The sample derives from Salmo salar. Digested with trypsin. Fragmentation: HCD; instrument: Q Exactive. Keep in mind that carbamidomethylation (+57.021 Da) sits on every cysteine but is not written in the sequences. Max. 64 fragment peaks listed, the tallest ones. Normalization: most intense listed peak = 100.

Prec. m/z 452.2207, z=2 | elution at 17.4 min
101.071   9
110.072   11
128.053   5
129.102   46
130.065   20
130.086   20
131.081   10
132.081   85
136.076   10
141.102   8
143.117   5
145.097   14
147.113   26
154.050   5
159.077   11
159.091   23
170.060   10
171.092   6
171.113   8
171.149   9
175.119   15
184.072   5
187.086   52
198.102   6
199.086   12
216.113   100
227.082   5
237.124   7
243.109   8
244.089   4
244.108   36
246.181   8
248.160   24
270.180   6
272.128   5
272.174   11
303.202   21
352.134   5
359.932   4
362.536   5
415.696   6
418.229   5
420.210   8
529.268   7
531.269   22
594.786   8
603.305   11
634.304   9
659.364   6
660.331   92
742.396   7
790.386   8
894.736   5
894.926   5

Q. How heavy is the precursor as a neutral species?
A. 902.427 Da, calculated as (m/z − 1.00728) × 2.

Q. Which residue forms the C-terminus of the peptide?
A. Lysine (K).

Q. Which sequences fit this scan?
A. {"GWGGQDGVK": 0.99}

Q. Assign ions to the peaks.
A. 101.071 -> imm(Q), 129.102 -> y1-H2O, 130.086 -> y1-NH3, 147.113 -> y1, 159.091 -> imm(W), 216.113 -> a2, 243.109 -> GGQ internal, 244.108 -> b2, 246.181 -> y2, 303.202 -> y3, 418.229 -> y4, 603.305 -> y6, 660.331 -> y7